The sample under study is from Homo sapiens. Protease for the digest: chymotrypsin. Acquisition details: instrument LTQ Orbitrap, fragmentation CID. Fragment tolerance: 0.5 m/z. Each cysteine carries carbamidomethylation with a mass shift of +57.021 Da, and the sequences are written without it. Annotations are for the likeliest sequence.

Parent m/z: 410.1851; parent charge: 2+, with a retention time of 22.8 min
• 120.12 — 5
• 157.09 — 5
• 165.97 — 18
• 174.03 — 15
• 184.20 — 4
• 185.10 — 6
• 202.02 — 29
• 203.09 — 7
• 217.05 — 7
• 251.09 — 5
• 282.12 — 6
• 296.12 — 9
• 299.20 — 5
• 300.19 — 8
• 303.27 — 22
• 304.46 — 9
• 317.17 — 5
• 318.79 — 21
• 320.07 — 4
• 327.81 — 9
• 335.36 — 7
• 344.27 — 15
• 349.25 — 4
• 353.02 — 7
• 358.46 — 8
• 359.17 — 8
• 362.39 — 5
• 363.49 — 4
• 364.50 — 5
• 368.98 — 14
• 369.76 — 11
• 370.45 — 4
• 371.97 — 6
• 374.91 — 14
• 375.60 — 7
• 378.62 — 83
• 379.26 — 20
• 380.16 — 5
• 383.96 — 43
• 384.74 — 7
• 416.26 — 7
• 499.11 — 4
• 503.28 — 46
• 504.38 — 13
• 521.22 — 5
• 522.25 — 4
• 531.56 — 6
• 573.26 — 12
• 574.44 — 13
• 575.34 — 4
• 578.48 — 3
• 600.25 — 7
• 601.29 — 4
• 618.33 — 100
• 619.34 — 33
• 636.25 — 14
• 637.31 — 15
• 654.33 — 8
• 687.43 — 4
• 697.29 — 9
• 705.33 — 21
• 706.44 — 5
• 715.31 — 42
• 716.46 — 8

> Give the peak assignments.
120.12: Imm-F
165.97: y1
174.03: a2
185.10: b2-NH3
202.02: b2
299.20: b3-H2O
300.19: b3-NH3
303.27: y2
317.17: b3
327.81: b6²⁺
344.27: y6-H2O²⁺
416.26: y3
503.28: y4
504.38: y4+i
600.25: y5-H2O
618.33: y5
619.34: y5+i
636.25: b6-H2O
637.31: b6-NH3
654.33: b6
705.33: y6
706.44: y6+i

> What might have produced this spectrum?
NSDSLHF (99%)

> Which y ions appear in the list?
y1, y2, y3, y4, y5 and y6.